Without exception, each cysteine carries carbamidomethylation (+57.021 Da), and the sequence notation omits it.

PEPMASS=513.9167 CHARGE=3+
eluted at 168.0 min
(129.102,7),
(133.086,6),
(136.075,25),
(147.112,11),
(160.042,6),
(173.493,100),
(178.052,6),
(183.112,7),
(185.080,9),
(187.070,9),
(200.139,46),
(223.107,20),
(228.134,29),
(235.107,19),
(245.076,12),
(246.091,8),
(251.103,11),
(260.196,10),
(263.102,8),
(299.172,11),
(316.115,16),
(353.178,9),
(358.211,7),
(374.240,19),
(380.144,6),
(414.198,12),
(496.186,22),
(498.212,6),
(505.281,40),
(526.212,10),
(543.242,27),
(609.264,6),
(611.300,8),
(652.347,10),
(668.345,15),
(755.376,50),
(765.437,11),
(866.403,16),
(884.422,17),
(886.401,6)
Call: NLADEIESYMNLK
Posterior probability: 99%
Also possible: none found
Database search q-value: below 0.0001
Measured neutral mass: 1538.728 Da
Peak assignments: y6 at 755.376 | a2 at 200.139 | y4 at 505.281 | b2 at 228.134 | b5 at 543.242 | imm. Y at 136.075 | int(SYMN) at 496.186 | int(SY-CO) at 223.107 | y3 at 374.240 | y7 at 884.422 | y7-H2O at 866.403 | int(ADE) at 316.115 | y5 at 668.345 | int(DE) at 245.076 | b4 at 414.198 | y1 at 147.112 | b3 at 299.172 | int(SY) at 251.103 | y2 at 260.196 | b5-NH3 at 526.212 | int(AD) at 187.070 | int(MN) at 246.091 | y1-H2O at 129.102 | int(ESY) at 380.144

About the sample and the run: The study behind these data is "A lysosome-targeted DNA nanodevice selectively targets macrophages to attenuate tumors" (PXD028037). Source organism: Mus musculus. The protease used was trypsin. Note that the data were acquired on Orbitrap Fusion Lumos with HCD fragmentation.